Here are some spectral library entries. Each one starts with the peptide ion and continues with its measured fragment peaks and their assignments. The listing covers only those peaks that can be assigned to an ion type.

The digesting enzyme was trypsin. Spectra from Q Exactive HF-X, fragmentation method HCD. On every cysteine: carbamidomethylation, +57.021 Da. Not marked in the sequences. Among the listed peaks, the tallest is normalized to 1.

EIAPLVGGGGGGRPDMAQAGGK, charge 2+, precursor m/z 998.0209
129.104 : 0.03 "y(1)-18", 183.152 : 0.04 "int PL-28", 204.136 : 0.04 "y(2)", 211.147 : 0.07 "int PL", 215.141 : 0.08 "a(2)", 243.137 : 0.08 "b(2)", 261.159 : 0.11 "y(3)", 282.186 : 0.04 "int IAP"
296.163 : 0.04 "b(3)-18", 310.218 : 0.08 "int PLV", 314.175 : 0.06 "b(3)", 332.197 : 0.12 "y(4)", 460.257 : 0.04 "y(5)", 506.306 : 0.03 "b(5)-18", 524.315 : 0.08 "b(5)", 595.393 : 0.03 "a(6)"
623.386 : 0.09 "b(6)", 662.337 : 0.13 "y(7)", 686.828 : 0.07 "y(16)(2+)", 736.368 : 0.12 "y(17)(2+)", 832.426 : 0.04 "b(18)(2+)", 841.437 : 1.00 "y(19)(2+)", 874.419 : 0.06 "y(9)", 876.955 : 0.34 "y(20)(2+)"
933.502 : 0.03 "y(21)(2+)", 989.016 : 0.37 "precursor-18(2+)", 1121.615 : 0.05 "b(13)", 1258.622 : 0.03 "y(14)", 1315.633 : 0.08 "y(15)", 1333.705 : 0.07 "b(15)", 1372.657 : 0.34 "y(16)", 1681.870 : 0.06 "y(19)"
Estimated confidence: 0.99

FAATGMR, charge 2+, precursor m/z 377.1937
104.055 : 0.05 "imm M", 120.083 : 1.00 "imm F", 158.094 : 0.03 "y(1)-17", 173.095 : 0.02 "int AT", 175.121 : 0.13 "y(1)", 191.120 : 0.40 "a(2)", 219.116 : 0.23 "b(2)", 290.154 : 0.02 "b(3)"
346.157 : 0.03 "y(3)-17", 363.185 : 0.07 "y(3)", 447.208 : 0.02 "y(4)-17", 464.235 : 0.18 "y(4)", 517.260 : 0.04 "y(5)-18", 518.246 : 0.03 "y(5)-17", 535.273 : 0.61 "y(5)", 606.311 : 0.31 "y(6)"
Estimated confidence: 0.99